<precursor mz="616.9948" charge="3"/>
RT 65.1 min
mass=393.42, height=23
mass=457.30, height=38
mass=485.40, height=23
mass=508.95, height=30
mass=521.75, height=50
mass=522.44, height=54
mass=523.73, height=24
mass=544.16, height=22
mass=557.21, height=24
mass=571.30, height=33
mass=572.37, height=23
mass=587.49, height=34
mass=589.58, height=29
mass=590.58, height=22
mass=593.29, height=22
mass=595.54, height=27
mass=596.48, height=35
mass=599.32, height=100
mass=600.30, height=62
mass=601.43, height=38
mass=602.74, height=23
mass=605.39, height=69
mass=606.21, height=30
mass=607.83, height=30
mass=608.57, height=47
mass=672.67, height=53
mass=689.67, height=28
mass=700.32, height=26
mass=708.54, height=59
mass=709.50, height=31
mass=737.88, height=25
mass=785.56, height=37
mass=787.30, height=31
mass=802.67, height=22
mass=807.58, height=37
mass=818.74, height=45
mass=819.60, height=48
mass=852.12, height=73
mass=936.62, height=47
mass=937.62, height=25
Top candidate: NVKDSQIQEVSDLFVK
Reliability: very strong
Modified residues: none
Molecular formula: C81H133N21O28
Calculated monoisotopic mass: 1847.9629 Da
Precursor error: -0.2 ppm
Intensity explained: 40%
Cleavages seen: 9 of 15
Measured neutral mass: 1847.963 Da
Annotation:
* 708.54 = y6
* 807.58 = y7 +V
* 936.62 = y8 +E
* 589.58 = y10++ +IQ
* 818.74 = y14++
* 785.56 = b7
* 521.75 = b9++ +QE
* 571.30 = b10++ +V
* 672.67 = b12++ +SD
* 802.67 = b14++ +LF
* 852.12 = b15++ +V
* 393.42 = y3 or b7++
* 457.30 = b4 or b8++
* 709.50 = y6 13C
* 937.62 = y8 13C

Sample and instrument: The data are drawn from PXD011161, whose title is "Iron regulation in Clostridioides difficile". The sample was obtained from Clostridioides difficile 050-P50-2011. Recorded for this sample: material: cells (cytoplasmic proteome); genotype: wild type; treatment: low iron; dose: 0.2 µM iron; time: exponential growth phase; medium: Clostridium difficile minimal medium (CDMM). The peptides result from digestion with trypsin. The mass spectrometer used was LTQ Orbitrap Elite, with CID as the fragmentation method. MS2 resolution: low (0.5 m/z tolerance).